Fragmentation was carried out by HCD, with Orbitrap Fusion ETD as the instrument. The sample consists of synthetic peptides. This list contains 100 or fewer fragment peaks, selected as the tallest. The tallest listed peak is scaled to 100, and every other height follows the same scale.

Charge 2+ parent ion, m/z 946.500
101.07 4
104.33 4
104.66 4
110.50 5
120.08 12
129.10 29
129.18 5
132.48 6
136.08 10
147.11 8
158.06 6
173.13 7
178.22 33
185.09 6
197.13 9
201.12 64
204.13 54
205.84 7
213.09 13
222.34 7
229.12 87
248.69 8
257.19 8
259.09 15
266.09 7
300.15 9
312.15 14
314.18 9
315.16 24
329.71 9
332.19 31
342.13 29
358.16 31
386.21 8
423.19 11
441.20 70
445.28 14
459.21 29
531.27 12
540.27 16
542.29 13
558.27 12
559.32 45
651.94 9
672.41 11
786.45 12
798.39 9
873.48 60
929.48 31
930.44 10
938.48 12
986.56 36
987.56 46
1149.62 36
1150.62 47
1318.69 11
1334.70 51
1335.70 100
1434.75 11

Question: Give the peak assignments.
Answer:
229.12	b_2
441.20	b_4-H2O
201.12	a_2
873.48	y_8
204.13	y_2
1334.70	y_12
1150.62	y_10+i
559.32	y_5
1149.62	y_10
986.56	y_9
358.16	b_3
332.19	y_3
129.10	y_1-H2O
459.21	b_4
315.16	y_3-NH3
540.27	b_5-H2O
259.09	EE internal
445.28	y_4
542.29	y_5-NH3
786.45	y_7
558.27	b_5
672.41	y_6
136.08	immonium Y
314.18	y_3-H2O
386.21	TVGQ internal
147.11	y_1
101.07	immonium Q

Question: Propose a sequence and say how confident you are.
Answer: VEETVGQYLSNINLQGK - 90%

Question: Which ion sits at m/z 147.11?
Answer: That peak, m/z 147.11, is y_1: the last residue (K), charge 1+.

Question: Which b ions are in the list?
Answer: b2, b3, b4 and b5.

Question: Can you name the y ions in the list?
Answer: y1, y2, y3, y4, y5, y6, y7, y8, y9, y10 and y12.